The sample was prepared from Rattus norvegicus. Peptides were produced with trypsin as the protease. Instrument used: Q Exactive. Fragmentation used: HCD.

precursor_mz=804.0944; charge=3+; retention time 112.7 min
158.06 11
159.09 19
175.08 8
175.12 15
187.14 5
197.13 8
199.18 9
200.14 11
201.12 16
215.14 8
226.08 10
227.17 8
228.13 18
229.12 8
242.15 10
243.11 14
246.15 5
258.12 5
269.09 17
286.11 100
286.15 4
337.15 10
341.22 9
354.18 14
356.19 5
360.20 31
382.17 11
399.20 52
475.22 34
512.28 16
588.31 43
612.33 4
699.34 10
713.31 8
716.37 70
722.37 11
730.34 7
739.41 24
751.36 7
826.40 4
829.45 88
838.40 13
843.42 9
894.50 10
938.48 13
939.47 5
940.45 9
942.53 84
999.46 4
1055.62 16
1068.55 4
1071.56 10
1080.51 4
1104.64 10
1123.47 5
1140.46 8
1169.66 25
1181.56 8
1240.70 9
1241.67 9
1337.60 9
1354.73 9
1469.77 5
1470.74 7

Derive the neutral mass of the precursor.
2409.261 Da, where the mass equals 3 times (m/z − 1.00728).

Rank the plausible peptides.
1. [+43.0058]-NQILNLTTDNANILLQIDNAR: 85%

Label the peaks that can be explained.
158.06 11 b1
159.09 19 n/a
175.08 8 n/a
175.12 15 y1
187.14 5 internal-LT-CO
197.13 8 internal-LT-H2O
199.18 9 internal-IL-CO
200.14 11 internal-LN-CO
201.12 16 internal-ID-CO
215.14 8 internal-LT
226.08 10 n/a
227.17 8 internal-IL
228.13 18 internal-LN
229.12 8 internal-ID
242.15 10 internal-QI
243.11 14 n/a
246.15 5 y2
258.12 5 a2
269.09 17 b2-NH3
286.11 100 b2
286.15 4 y5-NH3++
337.15 10 n/a
341.22 9 internal-ILN
354.18 14 n/a
356.19 5 n/a
360.20 31 y3
382.17 11 b3-NH3
399.20 52 b3
475.22 34 y4
512.28 16 b4
588.31 43 y5
612.33 4 y11-NH3++
699.34 10 y6-NH3
713.31 8 n/a
716.37 70 y6
722.37 11 b6-NH3
730.34 7 n/a
739.41 24 b6
751.36 7 n/a
826.40 4 n/a
829.45 88 y7
838.40 13 n/a
843.42 9 n/a
894.50 10 n/a
938.48 13 n/a
939.47 5 n/a
940.45 9 n/a
942.53 84 y8
999.46 4 n/a
1055.62 16 y9
1068.55 4 n/a
1071.56 10 n/a
1080.51 4 n/a
1104.64 10 n/a
1123.47 5 n/a
1140.46 8 n/a
1169.66 25 y10
1181.56 8 n/a
1240.70 9 y11
1241.67 9 n/a
1337.60 9 n/a
1354.73 9 y12
1469.77 5 y13
1470.74 7 n/a

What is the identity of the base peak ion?
Peak at m/z 286.11, assigned b2: the first 2 residues (NQ), charge 1+.

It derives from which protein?
Keratin, type I cytoskeletal 10 (KRT10, P13645, Homo sapiens), residues 208 to 228.